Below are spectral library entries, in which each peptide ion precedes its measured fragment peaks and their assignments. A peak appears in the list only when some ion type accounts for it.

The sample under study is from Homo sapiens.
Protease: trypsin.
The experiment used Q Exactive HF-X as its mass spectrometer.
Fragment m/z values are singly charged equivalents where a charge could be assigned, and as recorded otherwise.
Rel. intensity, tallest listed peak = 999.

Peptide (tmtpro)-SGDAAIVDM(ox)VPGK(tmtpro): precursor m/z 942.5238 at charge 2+
305.214;126 = intact tag
364.252;30 = a1
392.247;73 = b1
449.271;81 = b2
451.320;209 = y1
508.341;45 = y2
564.296;270 = b3
605.395;999 = y3
635.333;157 = b4
678.377;34 = a5
704.463;84 = y4
706.370;417 = b5
787.501;77 = y5-CH4SO
791.459;72 = a6
819.454;334 = b6
851.499;28 = y5
902.528;64 = y6-CH4SO
918.523;173 = b7
966.525;32 = y6
1001.595;53 = y7-CH4SO
1033.550;325 = b8
1116.586;193 = b9-CH4SO
1180.584;96 = b9
1215.654;118 = b10-CH4SO
1279.655;46 = b10
Posterior probability: 0.99

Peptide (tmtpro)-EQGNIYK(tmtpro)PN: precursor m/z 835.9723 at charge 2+
230.114;207 = y2
305.214;773 = intact tag
406.262;152 = a1
434.257;692 = b1
562.316;320 = b2
619.338;168 = b3
662.416;234 = y3
705.386;136 = a4
733.381;999 = b4
808.453;93 = y4-NH3
818.471;363 = a5
825.480;195 = y4
846.465;848 = b5
981.531;140 = a6
1009.527;652 = b6
1413.836;303 = a7
1441.831;970 = b7
1670.936;505 = precursor
Posterior probability: 0.99

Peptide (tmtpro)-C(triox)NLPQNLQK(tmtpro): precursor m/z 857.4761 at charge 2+
226.119;49 = internal PQ
305.214;384 = intact tag
340.162;77 = internal PQN
451.320;361 = y1
453.246;62 = internal NLPQ
456.209;351 = b1
542.257;179 = a2
562.352;79 = y2-NH3
570.252;999 = b2
579.379;232 = y2
581.305;33 = internal PQNLQ
683.336;122 = b3
692.464;145 = y3
789.480;32 = y4-NH3
806.507;155 = y4
917.538;42 = y5-NH3
934.565;54 = y5
1014.593;105 = y6-NH3
1031.618;802 = y6
1144.702;80 = y7
1258.745;35 = y8
Posterior probability: 0.90

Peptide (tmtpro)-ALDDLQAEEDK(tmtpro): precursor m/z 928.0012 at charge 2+
305.214;450 = intact tag
348.256;221 = a1
376.252;648 = b1
451.320;869 = y1
489.336;212 = b2
566.348;276 = y2
604.363;405 = b3
695.390;248 = y3
719.390;951 = b4
824.433;245 = y4
832.473;359 = b5
895.470;375 = y5
932.537;102 = a6
960.533;558 = b6
1023.529;159 = y6
1031.570;236 = b7
1136.613;257 = y7
1160.614;240 = b8
1251.641;161 = y8
1289.656;109 = b9
1404.682;226 = b10
1479.752;101 = y10
1854.991;999 = precursor
Posterior probability: 0.99